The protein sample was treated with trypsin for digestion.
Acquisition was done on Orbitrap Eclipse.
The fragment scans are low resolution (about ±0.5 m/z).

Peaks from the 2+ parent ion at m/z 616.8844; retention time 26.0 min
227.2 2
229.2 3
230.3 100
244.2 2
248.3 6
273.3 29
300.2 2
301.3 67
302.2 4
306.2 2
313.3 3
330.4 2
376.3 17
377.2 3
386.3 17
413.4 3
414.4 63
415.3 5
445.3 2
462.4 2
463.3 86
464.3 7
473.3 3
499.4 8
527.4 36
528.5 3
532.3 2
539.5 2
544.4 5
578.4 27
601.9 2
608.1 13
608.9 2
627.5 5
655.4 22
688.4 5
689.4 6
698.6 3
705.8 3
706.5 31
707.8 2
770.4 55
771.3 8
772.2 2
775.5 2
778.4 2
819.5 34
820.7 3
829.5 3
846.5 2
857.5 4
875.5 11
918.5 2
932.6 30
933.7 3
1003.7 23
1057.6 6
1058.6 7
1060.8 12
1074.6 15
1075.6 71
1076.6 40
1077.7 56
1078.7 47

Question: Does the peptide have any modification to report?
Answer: Yes. What should be reported: a TMT 6/10/11-plex tag on the N-terminus and a TMT 6/10/11-plex tag on K7.

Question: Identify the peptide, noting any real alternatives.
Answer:
#1 (+229.16)-ALLQDSK(+229.16) (99%)

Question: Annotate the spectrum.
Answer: y1 = 376.3; y2 = 463.3; y3 = 578.4; y4 = 706.5; y5 = 819.5; y6 = 932.6; b1 = 301.3; b2 = 414.4; b3 = 527.4; b4 = 655.4; b5 = 770.4; b6 = 857.5; y2-H2O = 445.3; y4-H2O = 688.4; y4-NH3 = 689.4; a1 = 273.3; a2 = 386.3; a3 = 499.4; a4 = 627.5; a6 = 829.5; parent-H2O²⁺ = 608.1; y1+i = 377.2; b2+i = 415.3; y2+i = 464.3; b3+i = 528.5; b5+i = 771.3; y5+i = 820.7; y6+i = 933.7

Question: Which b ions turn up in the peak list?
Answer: b1, b2, b3, b4, b5 and b6.

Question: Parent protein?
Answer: ATP-binding cassette sub-family C member 2 (Abcc2, Q8VI47), residues 152 to 158; it is shared, with other genes numbering 1.

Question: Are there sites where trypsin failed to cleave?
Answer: No missed sites.